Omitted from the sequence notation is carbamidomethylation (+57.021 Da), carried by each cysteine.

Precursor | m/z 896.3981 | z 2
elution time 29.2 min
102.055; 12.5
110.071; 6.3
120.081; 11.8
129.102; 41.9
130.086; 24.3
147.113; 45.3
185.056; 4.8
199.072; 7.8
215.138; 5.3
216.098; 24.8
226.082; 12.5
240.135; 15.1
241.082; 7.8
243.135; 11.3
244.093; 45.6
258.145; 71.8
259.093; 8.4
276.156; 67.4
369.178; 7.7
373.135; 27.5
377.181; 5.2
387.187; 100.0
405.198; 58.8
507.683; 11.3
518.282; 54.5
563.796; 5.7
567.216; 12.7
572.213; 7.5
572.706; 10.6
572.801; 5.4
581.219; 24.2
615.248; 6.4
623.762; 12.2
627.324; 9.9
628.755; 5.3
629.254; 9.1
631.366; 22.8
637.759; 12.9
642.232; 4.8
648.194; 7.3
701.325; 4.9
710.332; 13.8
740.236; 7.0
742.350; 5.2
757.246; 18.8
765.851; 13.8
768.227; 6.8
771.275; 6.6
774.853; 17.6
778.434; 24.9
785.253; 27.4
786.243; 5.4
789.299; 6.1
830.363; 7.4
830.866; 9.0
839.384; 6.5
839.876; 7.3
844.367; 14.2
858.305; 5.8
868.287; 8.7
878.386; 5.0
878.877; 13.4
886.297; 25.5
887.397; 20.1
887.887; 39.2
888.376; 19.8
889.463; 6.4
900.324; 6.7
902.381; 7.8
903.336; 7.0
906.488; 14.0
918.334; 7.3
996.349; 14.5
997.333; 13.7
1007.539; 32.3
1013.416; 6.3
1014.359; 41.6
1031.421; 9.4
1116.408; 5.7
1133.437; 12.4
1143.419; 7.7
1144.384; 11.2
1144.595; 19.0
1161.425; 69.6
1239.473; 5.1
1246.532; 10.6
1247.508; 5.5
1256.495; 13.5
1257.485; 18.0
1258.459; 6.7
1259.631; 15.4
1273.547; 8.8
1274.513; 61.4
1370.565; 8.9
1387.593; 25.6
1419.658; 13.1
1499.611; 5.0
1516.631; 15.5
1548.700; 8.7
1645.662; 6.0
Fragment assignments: E immonium at 102.055, H immonium at 110.071, F immonium at 120.081, y1-H2O at 129.102, y1-NH3 at 130.086, y1 at 147.113, internal IE-CO at 215.138, a2 at 216.098, b2-H2O at 226.082, internal EE-H2O at 241.082, internal IE at 243.135, b2 at 244.093, y2-H2O at 258.145, internal EE at 259.093, y2 at 276.156, b3 at 373.135, internal TQF at 377.181, y3-H2O at 387.187, y3 at 405.198, b8++ at 507.683, y4 at 518.282, y9-H2O++ at 563.796, b9-H2O++ at 572.213, b9-NH3++ at 572.706, y9++ at 572.801, b9++ at 581.219, b10-H2O++ at 628.755, y5 at 631.366, b10++ at 637.759, b5 at 648.194, y11-H2O++ at 701.325, y11++ at 710.332, y12-H2O++ at 765.851, b6-NH3 at 768.227, y12++ at 774.853, y6 at 778.434, b6 at 785.253, y13-H2O++ at 830.363, y13-NH3++ at 830.866, a7 at 858.305, b7-H2O at 868.287, b7 at 886.297, precursor-H2O++ at 887.397, precursor-NH3++ at 887.887, y7-NH3 at 889.463, y7 at 906.488, b8-H2O at 996.349, b8-NH3 at 997.333, y8 at 1007.539, b8 at 1014.359, a9 at 1133.437, b9-H2O at 1143.419, y9 at 1144.595, b9 at 1161.425, b10-H2O at 1256.495, b10-NH3 at 1257.485, y10 at 1259.631, b10 at 1274.513, b11-NH3 at 1370.565, b11 at 1387.593, y11 at 1419.658, b12-NH3 at 1499.611, b12 at 1516.631, y12 at 1548.700
Interpretation: NEECDHTQFLIEEK
Conf.: 99%
Mods: only the fixed ones
Chemical formula: C75H114N20O29S
Calculated mass: 1790.7781 Da
Intensity explained: 82%
Order not shown by the fragments: N1-E2

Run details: Conditions of this sample: run type: standard. Precursors were fragmented using HCD. Origin: chemical peptide synthesis.